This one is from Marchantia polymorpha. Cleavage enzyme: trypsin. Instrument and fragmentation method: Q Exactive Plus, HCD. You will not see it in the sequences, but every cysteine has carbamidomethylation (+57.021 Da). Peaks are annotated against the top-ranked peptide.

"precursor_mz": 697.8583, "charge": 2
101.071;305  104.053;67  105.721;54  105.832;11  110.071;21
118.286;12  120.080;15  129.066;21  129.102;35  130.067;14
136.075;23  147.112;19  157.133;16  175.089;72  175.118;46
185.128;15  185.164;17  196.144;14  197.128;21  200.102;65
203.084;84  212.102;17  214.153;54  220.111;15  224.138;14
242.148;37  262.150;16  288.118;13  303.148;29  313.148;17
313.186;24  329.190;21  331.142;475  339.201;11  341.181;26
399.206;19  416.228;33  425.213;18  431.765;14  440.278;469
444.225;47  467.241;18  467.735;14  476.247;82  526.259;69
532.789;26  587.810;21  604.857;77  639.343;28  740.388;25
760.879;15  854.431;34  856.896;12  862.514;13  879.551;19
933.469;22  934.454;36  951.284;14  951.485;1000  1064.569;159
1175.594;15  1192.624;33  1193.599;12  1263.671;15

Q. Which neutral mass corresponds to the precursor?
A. 1393.702 Da = 2 × (m/z − 1.00728).

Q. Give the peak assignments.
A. 175.118 y1, 262.150 y2, 425.213 y3, 526.259 y4, 639.343 y5, 740.388 y6, 854.431 y7, 951.485 y8, 476.247 y8 2+, 1064.569 y9, 532.789 y9 2+, 1192.624 y10, 1263.671 y11, 203.084 b2, 331.142 b3, 444.225 b4, 933.469 y8-H2O, 934.454 y8-NH3, 467.241 y8-H2O 2+, 467.735 y8-NH3 2+, 1175.594 y10-NH3, 587.810 y10-H2O 2+, 175.089 a2, 303.148 a3, 416.228 a4, 200.102 int(AQ), 212.102 int(PN), 214.153 int(QL-CO), 242.148 int(QL), 313.148 int(PNT), 313.186 int(AQL), 339.201 int(QLP), 101.071 Q immonium, 104.053 M immonium, 136.075 Y immonium

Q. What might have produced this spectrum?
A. MAQLPNTITYSR, probability 99%

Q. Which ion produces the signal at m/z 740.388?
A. Assignment for m/z 740.388: y6, i.e. the last 6 residues (TITYSR), charge 1+.